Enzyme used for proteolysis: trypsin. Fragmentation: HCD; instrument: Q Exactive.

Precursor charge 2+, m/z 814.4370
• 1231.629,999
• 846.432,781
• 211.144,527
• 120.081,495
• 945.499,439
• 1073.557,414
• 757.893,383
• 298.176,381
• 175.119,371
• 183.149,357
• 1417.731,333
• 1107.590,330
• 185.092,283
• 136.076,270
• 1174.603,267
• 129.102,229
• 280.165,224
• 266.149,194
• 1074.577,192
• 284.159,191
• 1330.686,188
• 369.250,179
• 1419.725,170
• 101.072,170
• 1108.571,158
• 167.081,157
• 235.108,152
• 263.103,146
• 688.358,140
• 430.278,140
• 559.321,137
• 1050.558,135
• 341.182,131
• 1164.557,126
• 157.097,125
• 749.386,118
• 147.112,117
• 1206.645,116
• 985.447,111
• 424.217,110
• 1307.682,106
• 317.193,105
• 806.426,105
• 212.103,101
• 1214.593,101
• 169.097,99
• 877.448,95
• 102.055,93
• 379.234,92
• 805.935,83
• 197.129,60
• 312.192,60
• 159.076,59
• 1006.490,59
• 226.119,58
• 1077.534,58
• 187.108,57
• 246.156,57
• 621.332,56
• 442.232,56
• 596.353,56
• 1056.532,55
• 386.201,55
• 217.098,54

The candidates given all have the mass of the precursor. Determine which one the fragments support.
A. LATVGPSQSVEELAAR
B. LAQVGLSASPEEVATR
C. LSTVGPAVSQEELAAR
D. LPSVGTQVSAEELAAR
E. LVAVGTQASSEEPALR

Candidate D, LPSVGTQVSAEELAAR.

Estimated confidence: confident
Ion assignments: immonium Q 101.072, immonium E 102.055, int. VG-CO 129.102, int. VG 157.097, int. GT 159.076, int. PS-H2O 167.081, int. SV-H2O 169.097, y1 175.119, a2 183.149, int. PS 185.092, int. SV 187.108, b2 211.144, y2 246.156, int. PSV-H2O 266.149, b3-H2O 280.165, int. PSV 284.159, b3 298.176, y3 317.193, int. PSVG 341.182, b4-H2O 379.234, int. VGTQ 386.201, y4 430.278, int. PSVGT 442.232, y5 559.321, y6 688.358, y15-NH3^2 749.386, y15^2 757.893, y8 846.432, y9 945.499, y10-NH3 1056.532, y10 1073.557, y11 1174.603, y12-NH3 1214.593, y12 1231.629, y13 1330.686, y14 1417.731